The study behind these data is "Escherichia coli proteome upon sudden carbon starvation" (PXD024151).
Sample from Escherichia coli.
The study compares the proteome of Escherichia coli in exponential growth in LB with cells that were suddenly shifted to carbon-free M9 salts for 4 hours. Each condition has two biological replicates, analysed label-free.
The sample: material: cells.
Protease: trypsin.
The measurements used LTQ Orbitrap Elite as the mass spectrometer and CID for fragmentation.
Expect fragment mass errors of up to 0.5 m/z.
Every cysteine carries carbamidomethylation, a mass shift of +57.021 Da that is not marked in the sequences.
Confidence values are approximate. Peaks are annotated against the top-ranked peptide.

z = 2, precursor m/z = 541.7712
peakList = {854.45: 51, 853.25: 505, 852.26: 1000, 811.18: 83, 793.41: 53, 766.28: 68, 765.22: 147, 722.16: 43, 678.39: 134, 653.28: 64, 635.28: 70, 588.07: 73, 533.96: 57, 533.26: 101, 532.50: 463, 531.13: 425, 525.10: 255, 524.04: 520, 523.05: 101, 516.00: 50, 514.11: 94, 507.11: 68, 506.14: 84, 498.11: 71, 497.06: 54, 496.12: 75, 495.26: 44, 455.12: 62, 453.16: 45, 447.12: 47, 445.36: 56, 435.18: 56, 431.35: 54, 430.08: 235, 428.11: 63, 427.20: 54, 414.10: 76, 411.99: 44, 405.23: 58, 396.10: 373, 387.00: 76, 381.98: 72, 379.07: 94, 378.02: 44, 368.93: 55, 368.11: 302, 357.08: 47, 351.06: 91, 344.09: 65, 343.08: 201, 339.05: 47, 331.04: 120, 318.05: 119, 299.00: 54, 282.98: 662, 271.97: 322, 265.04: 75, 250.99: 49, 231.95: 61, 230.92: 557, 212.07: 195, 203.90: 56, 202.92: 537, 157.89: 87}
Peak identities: y2 271.97 | y3 343.08 | y4 430.08 | y5 531.13 | y6 678.39 | y7 765.22 | y8 852.26 | b2 230.92 | b3 318.05 | b6 653.28 | b8 811.18 | y1-17 157.89 | y4-18 411.99 | y5-17 514.11 | b4-18 387.00 | b7-18 722.16 | a2 202.92 | prec-18^2 532.50 | y7 iso1 766.28 | y8 iso1 853.25
Likeliest peptide: MVSSFTSAPR - 0.99
Calculated mass: 1081.5226 Da; Precursor mass error: +4.8 ppm; Backbone bonds with an ion: 7 of 9; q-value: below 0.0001; Source protein: Sulfate transporter CysZ (cysZ, P0A6J4); Position in protein: 1-10; Order not shown by the fragments: M1-V2, P9-R10